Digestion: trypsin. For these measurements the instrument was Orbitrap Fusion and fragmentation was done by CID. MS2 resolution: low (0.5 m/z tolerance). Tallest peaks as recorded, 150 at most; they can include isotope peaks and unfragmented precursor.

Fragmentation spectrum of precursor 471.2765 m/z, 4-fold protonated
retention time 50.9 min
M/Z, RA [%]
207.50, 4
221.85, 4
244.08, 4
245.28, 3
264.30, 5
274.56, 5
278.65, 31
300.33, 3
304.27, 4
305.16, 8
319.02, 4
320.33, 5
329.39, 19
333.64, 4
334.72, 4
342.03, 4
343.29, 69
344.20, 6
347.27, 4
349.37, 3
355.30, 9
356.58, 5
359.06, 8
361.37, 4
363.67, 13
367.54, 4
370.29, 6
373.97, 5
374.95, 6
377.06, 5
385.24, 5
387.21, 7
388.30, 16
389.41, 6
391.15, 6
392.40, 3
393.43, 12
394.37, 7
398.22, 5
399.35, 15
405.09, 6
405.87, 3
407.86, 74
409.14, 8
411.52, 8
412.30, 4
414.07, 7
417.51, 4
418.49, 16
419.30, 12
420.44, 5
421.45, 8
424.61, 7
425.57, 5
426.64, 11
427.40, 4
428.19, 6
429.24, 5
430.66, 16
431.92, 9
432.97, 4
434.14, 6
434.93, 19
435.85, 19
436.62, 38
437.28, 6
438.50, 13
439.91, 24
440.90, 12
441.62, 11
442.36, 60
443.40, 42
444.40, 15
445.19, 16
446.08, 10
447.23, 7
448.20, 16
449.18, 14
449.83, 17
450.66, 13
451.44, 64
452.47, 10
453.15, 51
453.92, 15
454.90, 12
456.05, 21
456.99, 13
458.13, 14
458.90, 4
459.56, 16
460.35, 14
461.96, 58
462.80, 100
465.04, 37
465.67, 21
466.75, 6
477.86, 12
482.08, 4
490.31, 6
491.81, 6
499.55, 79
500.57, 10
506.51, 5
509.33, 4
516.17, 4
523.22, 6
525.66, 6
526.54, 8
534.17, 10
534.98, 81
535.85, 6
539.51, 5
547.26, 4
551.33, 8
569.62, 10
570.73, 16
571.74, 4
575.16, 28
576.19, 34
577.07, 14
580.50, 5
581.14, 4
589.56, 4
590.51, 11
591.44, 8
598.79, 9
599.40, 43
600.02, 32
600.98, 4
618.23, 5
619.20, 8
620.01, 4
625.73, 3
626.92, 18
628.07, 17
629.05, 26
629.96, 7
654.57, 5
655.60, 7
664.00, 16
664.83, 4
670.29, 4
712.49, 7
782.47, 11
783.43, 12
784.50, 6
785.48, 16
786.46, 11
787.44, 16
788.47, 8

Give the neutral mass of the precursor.
The expression (m/z − 1.00728) × 4 evaluates to 1881.077 Da.

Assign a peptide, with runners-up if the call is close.
(+304.21)-HNEEANK(+304.21)K(+304.21)
P(correct): 0.98

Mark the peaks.
534.98 y4^2, 407.86 b4^2, 343.29 b3^2, 451.44 y1, 442.36 b1, 599.40 y5^2, 278.65 b2^2, 664.00 y6^2, 452.47 y1+i

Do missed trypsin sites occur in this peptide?
Count: 1. Location: after K7.

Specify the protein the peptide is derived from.
Chromosome alignment-maintaining phosphoprotein 1 (CHAMP1, Q96JM3), residues 791 to 798.